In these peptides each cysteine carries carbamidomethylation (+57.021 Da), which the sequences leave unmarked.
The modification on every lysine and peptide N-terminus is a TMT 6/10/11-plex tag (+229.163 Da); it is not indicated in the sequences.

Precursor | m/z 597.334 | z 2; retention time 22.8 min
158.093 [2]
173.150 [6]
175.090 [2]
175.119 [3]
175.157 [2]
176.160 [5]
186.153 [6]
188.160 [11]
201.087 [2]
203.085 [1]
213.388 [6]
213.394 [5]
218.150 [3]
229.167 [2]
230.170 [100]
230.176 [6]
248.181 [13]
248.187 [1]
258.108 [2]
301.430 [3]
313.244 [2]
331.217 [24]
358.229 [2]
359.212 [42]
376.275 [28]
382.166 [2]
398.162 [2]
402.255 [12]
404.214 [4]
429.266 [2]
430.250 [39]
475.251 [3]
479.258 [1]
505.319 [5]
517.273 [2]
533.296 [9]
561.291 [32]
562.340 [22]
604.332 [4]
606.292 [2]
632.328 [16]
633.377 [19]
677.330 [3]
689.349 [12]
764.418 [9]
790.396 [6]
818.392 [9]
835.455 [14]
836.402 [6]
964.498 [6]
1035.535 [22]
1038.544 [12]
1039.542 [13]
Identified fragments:
mz,ion
376.275,y1 +K
505.319,y2 +E
562.340,y3 +G
633.377,y4 +A
764.418,y5 +M
835.455,y6 +A
359.212,b1 +E
430.250,b2 +A
561.291,b3 +M
632.328,b4 +A
689.349,b5 +G
818.392,b6 +E
331.217,a1
402.255,a2
533.296,a3
604.332,a4
790.396,a6
175.090,AM-CO internal
203.085,AM internal
258.108,AGE internal
230.170,cleaved tag
Call: EAMAGEK
Estimated probability: 99%
Calculated monoisotopic mass: 1192.6528 Da
Species: Mus musculus
Measured neutral mass: 1192.653 Da
Residues the ladder does not order: none

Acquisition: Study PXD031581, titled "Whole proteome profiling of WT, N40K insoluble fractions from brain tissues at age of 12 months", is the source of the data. Sample source (organism): Mus musculus. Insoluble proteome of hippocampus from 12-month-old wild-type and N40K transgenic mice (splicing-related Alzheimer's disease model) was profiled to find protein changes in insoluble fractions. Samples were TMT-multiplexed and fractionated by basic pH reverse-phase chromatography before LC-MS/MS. The sample: run type: fraction series; material: hippocampus; time: 12 months of age; extract: RIPA-insoluble fraction (8 M urea, 2% SDS); tmt mix: wild type and N40K transgenic; fraction: 30. The digestion used trypsin. Instrument: Q Exactive HF, HCD.